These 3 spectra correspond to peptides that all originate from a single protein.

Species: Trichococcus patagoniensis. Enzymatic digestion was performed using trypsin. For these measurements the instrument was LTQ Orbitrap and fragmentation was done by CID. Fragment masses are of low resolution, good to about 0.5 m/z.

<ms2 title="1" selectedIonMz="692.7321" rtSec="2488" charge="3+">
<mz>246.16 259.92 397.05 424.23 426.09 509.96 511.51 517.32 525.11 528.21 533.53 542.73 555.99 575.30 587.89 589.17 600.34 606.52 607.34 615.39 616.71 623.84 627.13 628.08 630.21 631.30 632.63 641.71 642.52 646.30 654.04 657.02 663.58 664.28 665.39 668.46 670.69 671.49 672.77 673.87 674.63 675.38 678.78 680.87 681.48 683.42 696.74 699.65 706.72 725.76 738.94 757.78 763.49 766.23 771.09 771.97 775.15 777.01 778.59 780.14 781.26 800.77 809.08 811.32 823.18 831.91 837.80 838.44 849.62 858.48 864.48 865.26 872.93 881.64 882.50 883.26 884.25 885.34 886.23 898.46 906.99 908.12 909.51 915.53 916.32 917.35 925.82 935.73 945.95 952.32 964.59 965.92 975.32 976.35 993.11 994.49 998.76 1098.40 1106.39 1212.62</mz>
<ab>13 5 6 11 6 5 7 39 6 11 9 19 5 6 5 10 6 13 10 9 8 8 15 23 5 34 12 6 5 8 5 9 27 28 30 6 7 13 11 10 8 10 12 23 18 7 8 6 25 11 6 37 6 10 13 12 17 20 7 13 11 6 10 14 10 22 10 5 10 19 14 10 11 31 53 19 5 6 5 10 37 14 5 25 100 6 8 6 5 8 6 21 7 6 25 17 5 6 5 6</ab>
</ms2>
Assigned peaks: [(664.28, "y6"), (993.11, "y9"), (1106.39, "y10"), (775.15, "y14 2+"), (881.64, "y16 2+"), (945.95, "y17 2+"), (631.30, "y17 3+"), (528.21, "b5"), (627.13, "b6"), (1212.62, "b11"), (606.52, "b11 2+"), (706.72, "b13 2+"), (780.14, "b14 2+"), (809.08, "b15 2+"), (858.48, "b16 2+"), (916.32, "b17 2+"), (397.05, "b4-H2O"), (952.32, "b9-H2O"), (906.99, "b17-H2O 2+"), (517.32, "y5 or y14 3+")]
Call: ANKTLVKQSIESLFGVDVK
P(correct): 0.99

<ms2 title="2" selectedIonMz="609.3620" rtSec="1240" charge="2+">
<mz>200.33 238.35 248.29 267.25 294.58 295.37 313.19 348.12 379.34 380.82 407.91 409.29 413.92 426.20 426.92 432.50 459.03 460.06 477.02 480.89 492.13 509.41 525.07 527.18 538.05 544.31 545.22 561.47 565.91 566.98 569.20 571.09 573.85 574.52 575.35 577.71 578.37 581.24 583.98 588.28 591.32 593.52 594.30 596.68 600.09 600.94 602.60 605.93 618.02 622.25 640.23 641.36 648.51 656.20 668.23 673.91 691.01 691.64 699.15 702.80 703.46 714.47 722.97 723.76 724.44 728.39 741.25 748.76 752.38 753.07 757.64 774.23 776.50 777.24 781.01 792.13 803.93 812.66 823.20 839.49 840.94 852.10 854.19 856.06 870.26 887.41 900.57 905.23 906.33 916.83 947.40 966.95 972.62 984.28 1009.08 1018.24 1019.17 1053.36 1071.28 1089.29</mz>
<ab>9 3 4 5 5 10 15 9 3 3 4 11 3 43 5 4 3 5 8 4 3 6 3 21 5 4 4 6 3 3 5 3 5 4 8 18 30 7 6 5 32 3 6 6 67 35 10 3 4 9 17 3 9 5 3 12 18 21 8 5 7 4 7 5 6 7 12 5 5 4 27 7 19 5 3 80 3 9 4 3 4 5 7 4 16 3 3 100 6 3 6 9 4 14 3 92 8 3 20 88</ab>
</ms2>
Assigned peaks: [(348.12, "y3"), (477.02, "y4"), (578.37, "y5"), (691.01, "y6"), (792.13, "y7"), (905.23, "y8"), (1018.24, "y9"), (1089.29, "y10"), (313.19, "b3"), (426.20, "b4"), (527.18, "b5"), (640.23, "b6"), (741.25, "b7"), (870.26, "b8"), (984.28, "b9"), (1071.28, "b10"), (459.03, "y4-H2O"), (774.23, "y7-H2O"), (622.25, "b6-H2O"), (1053.36, "b10-H2O"), (600.09, "precursor-H2O 2+"), (641.36, "b6 iso1"), (906.33, "y8 iso1"), (1019.17, "y9 iso1")]
Call: KAIITLTENSK
P(correct): 0.99

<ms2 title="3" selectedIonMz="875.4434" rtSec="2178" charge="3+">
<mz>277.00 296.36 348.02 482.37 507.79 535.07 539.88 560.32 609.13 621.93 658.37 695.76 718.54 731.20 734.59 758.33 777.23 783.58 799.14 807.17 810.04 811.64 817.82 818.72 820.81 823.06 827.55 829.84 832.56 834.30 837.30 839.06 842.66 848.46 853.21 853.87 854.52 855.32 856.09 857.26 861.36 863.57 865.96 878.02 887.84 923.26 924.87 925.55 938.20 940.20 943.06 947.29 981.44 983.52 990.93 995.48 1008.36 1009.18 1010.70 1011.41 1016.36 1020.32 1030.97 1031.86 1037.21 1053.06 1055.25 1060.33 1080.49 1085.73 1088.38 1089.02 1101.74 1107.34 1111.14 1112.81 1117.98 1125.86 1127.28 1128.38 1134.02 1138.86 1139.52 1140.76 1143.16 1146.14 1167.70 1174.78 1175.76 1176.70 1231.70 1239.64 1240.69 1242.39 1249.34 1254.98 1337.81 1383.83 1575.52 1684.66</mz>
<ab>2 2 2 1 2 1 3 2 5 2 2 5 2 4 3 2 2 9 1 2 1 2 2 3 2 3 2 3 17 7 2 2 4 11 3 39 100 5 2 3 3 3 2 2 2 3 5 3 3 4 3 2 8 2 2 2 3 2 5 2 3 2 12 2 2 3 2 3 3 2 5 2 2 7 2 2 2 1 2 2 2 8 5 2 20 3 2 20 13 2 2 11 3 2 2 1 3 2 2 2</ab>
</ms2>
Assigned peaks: [(609.13, "y5"), (853.21, "y7"), (940.20, "y8"), (924.87, "y16 2+"), (981.44, "y17 2+"), (1030.97, "y18 2+"), (1088.38, "y19 2+"), (1060.33, "b9"), (1383.83, "b12"), (1008.36, "b18 2+"), (1239.64, "b22 2+"), (923.26, "y8-NH3"), (1174.78, "y21 2+ or b21 2+")]
Call: M(+15.99)EATDVIKRPIITEASMLAM(+15.99)DEK
P(correct): 0.85
Runners-up: M(+15.99)EATDVIKRPIITEASM(+15.99)LAMDEK [0.15]

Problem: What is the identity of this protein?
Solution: Large ribosomal subunit protein uL23 (rplW, A0A2T5IPA0).

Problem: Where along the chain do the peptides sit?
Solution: MEATDVIKRPIITEASMLAMDEK (1-23), ANKTLVKQSIESLFGVDVK (33-51), KAIITLTENSK (77-87).

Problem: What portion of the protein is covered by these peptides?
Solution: 53 of 94 residues, which is 56%.